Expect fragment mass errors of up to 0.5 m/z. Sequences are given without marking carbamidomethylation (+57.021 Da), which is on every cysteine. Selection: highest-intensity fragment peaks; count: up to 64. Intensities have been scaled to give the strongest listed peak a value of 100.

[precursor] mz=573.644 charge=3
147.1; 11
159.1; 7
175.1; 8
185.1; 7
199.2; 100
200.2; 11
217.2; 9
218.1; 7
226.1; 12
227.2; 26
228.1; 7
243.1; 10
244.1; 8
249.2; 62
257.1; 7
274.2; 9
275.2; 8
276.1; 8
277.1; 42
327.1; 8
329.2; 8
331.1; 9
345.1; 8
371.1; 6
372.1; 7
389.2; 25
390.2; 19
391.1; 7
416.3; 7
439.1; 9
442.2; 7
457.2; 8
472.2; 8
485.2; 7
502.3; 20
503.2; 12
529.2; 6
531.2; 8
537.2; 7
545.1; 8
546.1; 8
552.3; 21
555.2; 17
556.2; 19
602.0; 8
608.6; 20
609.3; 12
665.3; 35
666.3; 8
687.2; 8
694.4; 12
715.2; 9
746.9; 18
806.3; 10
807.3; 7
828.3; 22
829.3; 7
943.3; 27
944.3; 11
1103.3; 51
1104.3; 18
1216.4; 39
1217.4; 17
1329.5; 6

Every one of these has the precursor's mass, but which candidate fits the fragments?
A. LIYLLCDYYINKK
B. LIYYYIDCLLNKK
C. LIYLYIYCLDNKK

A, i.e. LIYLLCDYYINKK.

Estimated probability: 99%
Identified fragments:
147.1 → y1
199.2 → a2
227.2 → b2
257.1 → y2-H2O
277.1 → y6+++
371.1 → y3-H2O
389.2 → y3
472.2 → y7++
502.3 → y4
552.3 → y8++
608.6 → y9++
665.3 → y5
666.3 → y5 M+1
746.9 → y11++
828.3 → y6
829.3 → y6 M+1
943.3 → y7
944.3 → y7 M+1
1103.3 → y8
1104.3 → y8 M+1
1216.4 → y9
1329.5 → y10